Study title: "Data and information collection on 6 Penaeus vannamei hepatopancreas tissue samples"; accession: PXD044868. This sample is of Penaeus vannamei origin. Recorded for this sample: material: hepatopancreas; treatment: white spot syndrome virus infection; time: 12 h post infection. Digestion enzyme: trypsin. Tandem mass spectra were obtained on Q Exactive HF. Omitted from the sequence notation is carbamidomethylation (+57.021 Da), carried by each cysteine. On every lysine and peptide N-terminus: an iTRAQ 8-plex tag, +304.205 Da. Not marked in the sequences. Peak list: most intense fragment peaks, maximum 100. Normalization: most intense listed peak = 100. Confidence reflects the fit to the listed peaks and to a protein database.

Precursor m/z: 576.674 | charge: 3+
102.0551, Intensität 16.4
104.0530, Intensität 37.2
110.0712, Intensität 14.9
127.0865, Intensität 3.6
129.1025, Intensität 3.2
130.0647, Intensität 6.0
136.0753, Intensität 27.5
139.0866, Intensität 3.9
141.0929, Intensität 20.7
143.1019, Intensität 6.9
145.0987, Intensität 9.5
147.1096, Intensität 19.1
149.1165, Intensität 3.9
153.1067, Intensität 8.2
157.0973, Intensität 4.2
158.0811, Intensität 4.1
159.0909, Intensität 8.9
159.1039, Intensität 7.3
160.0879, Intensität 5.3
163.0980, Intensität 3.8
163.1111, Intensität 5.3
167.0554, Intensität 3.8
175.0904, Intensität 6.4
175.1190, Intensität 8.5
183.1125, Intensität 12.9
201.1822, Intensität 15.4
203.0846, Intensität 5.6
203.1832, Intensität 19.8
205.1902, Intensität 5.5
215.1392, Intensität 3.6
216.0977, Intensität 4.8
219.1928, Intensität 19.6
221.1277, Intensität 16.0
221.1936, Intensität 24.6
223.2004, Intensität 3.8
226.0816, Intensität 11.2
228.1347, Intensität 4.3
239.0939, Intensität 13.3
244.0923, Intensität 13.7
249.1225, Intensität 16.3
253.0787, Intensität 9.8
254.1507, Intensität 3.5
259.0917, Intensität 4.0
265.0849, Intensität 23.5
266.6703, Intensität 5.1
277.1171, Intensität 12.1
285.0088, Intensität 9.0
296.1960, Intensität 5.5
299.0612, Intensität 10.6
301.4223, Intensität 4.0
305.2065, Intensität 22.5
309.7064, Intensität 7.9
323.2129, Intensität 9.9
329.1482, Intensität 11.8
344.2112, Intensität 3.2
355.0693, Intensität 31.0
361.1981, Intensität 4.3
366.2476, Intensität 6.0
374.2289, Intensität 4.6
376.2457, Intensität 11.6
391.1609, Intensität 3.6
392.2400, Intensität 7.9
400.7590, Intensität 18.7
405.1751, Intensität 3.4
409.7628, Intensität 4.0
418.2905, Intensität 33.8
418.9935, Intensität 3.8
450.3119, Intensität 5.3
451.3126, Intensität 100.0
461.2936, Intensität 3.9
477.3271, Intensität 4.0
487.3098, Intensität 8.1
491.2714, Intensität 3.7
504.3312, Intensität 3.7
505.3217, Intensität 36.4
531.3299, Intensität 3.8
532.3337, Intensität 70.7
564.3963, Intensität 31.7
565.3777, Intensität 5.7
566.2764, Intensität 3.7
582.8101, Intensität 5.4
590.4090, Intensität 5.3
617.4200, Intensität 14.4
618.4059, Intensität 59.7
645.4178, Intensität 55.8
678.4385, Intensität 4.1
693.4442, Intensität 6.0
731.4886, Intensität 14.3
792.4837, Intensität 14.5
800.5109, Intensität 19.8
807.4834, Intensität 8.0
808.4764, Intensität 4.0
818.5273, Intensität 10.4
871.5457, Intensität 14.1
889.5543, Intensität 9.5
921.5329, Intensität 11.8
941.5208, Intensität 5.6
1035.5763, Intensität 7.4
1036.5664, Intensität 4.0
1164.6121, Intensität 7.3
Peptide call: INIFENEIK
Match confidence: 0.99
Modified residues: only the fixed ones; Elemental formula: C65[13C]14H130N18[15N]2O22; Theoretical neutral mass: 1727.0079 Da; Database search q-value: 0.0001; Protein: Putative collagen alpha-1(V) chain isoform X2 (C7M84_023331, A0A3R7MIH1); Location: 185-193; Termini: one end was not made by the enzyme
Peak identities: y1 (451.3126), y2 (564.3963), y3 (693.4442), y4 (807.4834), b1 (418.2905), b2 (532.3337), b3 (645.4178), b4 (792.4837), b5 (921.5329), b6 (1035.5763), b7 (1164.6121), a2 (504.3312), a3 (617.4200), int(FEN) (391.1609), Imm-E (102.0551)